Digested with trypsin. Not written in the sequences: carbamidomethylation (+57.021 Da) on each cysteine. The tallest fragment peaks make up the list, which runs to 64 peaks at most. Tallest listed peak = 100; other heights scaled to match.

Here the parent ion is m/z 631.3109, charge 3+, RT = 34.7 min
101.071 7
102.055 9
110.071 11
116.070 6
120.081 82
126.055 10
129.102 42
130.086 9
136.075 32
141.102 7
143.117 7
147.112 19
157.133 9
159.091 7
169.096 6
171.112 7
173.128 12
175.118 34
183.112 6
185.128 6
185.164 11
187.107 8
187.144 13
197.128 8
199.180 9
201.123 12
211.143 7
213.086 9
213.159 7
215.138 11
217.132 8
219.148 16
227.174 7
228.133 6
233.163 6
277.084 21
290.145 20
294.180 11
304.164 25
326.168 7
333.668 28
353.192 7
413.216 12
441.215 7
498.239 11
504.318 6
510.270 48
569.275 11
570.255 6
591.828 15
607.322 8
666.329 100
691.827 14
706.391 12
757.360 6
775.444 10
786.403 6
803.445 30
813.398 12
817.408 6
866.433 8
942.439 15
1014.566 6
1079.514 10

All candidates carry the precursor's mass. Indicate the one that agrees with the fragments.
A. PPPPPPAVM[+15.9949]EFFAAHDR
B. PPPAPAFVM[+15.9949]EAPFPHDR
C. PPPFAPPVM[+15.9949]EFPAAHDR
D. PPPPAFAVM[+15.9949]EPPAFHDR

PPPFAPPVM[+15.9949]EFPAAHDR, option C. b and y ions with a match: 5 for A, 2 for B, 13 for C and 3 for D.

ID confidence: 95%
What each peak is: {"imm E": 102.06, "imm H": 110.07, "imm F": 120.08, "internal AP-CO": 141.10, "internal AP": 169.10, "y1": 175.12, "internal PV": 197.13, "internal M[+15.9949]E": 277.08, "y2": 290.15, "internal PPV": 294.18, "y6^2": 333.67, "internal PPFA": 413.22, "internal PPVM[+15.9949]": 441.22, "y4": 498.24, "b5": 510.27, "y5": 569.28, "internal PPVM[+15.9949]E": 570.26, "b6": 607.32, "y6": 666.33, "y12^2": 691.83, "a8": 775.44, "b8": 803.45, "y7": 813.40, "y8": 942.44, "b10": 1079.51}